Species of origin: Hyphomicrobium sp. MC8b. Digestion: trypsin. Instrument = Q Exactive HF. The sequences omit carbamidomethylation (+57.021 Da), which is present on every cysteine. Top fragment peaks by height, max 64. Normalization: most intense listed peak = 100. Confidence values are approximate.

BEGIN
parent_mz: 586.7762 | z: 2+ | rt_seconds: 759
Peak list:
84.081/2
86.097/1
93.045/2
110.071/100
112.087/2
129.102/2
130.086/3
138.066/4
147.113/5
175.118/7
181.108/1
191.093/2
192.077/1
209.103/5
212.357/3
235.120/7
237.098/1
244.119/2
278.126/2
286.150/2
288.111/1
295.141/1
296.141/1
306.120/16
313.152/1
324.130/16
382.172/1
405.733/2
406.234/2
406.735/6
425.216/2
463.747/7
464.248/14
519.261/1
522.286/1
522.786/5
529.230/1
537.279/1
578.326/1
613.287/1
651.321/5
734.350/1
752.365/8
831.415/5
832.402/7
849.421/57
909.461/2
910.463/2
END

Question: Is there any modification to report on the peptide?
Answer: The answer is no.

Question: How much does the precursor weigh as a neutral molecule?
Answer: Using (m/z − 1.00728) × 2, the mass is 1171.538 Da.

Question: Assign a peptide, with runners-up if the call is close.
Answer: DAHPTNSFQR
Assignment confidence: 0.99

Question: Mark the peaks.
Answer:
- y1, 175.12
- y4, 537.28
- y5, 651.32
- y6, 752.37
- y7, 849.42
- y7^2, 425.22
- b3, 324.13
- y2-NH3, 286.15
- y4-H2O, 519.26
- y6-H2O, 734.35
- y7-H2O, 831.42
- y7-NH3, 832.40
- b3-H2O, 306.12
- int. AH-CO, 181.11
- int. AH, 209.10
- int. HP, 235.12
- int. PTN-H2O, 295.14
- int. PTN, 313.15
- imm(H), 110.07
- imm(R-NH3), 112.09

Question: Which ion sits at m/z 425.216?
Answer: That peak, m/z 425.216, is y7^2: the last 7 residues (PTNSFQR), charge 2+.

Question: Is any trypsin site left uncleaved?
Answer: It has none.

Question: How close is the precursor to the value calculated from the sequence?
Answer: Using the theoretical m/z of 586.7758, one obtains an error of +0.7 ppm.